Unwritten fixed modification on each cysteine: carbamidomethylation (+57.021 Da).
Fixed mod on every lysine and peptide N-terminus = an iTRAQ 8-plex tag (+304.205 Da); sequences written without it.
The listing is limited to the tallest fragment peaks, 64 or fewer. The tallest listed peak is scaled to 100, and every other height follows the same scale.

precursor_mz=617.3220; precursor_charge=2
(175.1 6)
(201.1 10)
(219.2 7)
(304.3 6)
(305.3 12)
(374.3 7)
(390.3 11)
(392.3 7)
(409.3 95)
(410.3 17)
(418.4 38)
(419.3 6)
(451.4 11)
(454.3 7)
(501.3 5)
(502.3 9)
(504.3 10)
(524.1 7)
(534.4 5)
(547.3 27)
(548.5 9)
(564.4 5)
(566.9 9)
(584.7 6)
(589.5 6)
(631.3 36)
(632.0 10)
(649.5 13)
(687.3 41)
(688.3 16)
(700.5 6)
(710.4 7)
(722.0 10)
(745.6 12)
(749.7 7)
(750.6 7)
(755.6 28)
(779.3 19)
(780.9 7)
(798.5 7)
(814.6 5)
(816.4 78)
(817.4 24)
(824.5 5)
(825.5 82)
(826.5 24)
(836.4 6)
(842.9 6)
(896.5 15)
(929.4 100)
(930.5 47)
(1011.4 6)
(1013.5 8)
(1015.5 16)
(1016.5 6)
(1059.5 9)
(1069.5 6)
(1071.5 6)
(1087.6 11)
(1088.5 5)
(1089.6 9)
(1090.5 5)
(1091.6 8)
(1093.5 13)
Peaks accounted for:
175.1	y1 +R
409.3	y3 +AY
687.3	y5 +YD
816.4	y6 +E
418.4	b1 +I
547.3	b2 +E
710.4	b3 +Y
825.5	b4 +D
896.5	b5 +A
1059.5	b6 +Y
392.3	y3-NH3
798.5	y6-H2O
390.3	a1
410.3	y3 M+1
419.3	b1 M+1
548.5	b2 M+1
688.3	y5 M+1
817.4	y6 M+1
826.5	b4 M+1
Peptide: IEYDAYR
Probability: 0.80
Other contenders: LEYDAYR (prob. 0.20)
Neutral mass: 1232.629 Da

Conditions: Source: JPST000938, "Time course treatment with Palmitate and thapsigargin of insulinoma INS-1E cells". The sample is from Rattus rattus. Recorded for this sample: material: INS-1E insulinoma cells; strain: INS-1E. Enzymatic digestion was performed using trypsin. Spectra were recorded on LTQ Orbitrap Velos using CID fragmentation. Expect fragment mass errors of up to 0.5 m/z.